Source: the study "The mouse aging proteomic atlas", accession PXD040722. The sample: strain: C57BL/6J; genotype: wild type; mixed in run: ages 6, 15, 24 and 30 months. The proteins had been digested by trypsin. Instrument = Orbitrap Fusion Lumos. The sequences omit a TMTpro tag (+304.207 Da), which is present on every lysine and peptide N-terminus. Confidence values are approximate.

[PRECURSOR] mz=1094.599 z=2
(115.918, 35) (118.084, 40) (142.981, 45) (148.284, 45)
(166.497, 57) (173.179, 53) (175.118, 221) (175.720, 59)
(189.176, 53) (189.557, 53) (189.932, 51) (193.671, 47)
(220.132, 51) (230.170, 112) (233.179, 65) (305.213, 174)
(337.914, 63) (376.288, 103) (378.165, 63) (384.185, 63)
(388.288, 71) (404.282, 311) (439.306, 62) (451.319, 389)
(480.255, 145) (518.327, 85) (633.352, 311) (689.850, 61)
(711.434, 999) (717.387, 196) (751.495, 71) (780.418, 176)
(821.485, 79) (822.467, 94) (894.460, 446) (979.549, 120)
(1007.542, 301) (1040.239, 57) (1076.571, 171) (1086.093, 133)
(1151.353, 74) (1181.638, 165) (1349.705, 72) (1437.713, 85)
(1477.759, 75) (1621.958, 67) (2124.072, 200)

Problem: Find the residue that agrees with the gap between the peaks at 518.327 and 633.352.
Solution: For a gap of 115.025, the match is aspartate (D), with residue mass 115.027.

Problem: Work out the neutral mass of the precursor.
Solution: Computed: 2187.183 Da. Method: (m/z − 1.00728) × 2.

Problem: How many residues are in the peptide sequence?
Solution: Length: 14 residues.

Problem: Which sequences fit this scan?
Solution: VNDFNLSPGTQPYK
Certainty: 99%
Other contenders: n/a

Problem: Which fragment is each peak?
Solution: y1 (451.32), y3 (711.43), y8 (1181.64), b1 (404.28), b2 (518.33), b3 (633.35), b4 (780.42), b5 (894.46), b6 (1007.54), b10 (1349.71), b11 (1477.76), y4-H2O (821.49), y4-NH3 (822.47), y6-H2O (979.55), b7-H2O (1076.57), a1 (376.29), internal-PGTQ (384.19), tag ion (305.21)

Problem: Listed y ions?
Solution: y1, y3 and y8.

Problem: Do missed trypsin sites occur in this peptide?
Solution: Missed cleavages: none.

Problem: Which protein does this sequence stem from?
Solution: Eukaryotic translation initiation factor 2A (Eif2a, Q8BJW6), residues 170 to 183.

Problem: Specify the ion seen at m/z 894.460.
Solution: m/z 894.460 is labelled b5, which refers to the first 5 residues (VNDFN), charge 1+.